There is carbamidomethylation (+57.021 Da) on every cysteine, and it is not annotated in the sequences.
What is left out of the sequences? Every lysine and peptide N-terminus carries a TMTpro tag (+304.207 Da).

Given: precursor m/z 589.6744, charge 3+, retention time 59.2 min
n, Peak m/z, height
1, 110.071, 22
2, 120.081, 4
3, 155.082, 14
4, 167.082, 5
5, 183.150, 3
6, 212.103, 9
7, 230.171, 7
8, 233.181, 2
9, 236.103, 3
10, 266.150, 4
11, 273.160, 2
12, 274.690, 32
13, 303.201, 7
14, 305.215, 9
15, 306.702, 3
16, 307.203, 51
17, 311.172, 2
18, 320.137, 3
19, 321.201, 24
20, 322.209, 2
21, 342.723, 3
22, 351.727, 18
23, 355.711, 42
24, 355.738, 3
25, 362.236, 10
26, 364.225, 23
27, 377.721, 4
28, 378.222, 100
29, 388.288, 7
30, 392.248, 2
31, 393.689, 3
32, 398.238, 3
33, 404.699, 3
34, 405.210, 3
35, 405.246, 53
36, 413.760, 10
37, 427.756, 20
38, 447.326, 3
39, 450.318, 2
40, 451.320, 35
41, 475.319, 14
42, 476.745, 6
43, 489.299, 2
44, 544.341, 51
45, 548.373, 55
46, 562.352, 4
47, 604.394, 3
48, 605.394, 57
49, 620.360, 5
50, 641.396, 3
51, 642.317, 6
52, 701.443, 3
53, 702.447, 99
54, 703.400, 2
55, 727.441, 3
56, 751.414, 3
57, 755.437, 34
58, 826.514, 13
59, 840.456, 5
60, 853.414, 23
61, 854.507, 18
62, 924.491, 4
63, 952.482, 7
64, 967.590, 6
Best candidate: GLS(+79.97)PNVLPGPK (confidence 99%)
PTMs: phosphorylation on S3
Formula: C65[13C]14H134N15[15N]4O23P
Theoretical neutral mass: 1765.9989 Da
Error: +1.4 ppm
Cleavages seen: 9 of 10
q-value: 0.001
Specificity: one end was not made by the enzyme
Order not shown by the fragments: P4-N5
Labelled peaks:
451.320 y1
548.373 y2
274.690 y2^2
605.394 y3
303.201 y3^2
702.447 y4
351.727 y4^2
362.236 b1
475.319 b2
642.317 b3
853.414 b5
952.482 b6
544.341 b3-H3PO4
641.396 b4-H3PO4
755.437 b5-H3PO4
854.507 b6-H3PO4
967.590 b7-H3PO4
447.326 a2
924.491 a6
155.082 internal PG
212.103 internal PN
311.172 internal PNV
305.215 tag ion

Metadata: Origin (species): Homo sapiens. The protein sample was treated with trypsin for digestion. MS instrument: Orbitrap Exploris 480 | fragmentation: HCD.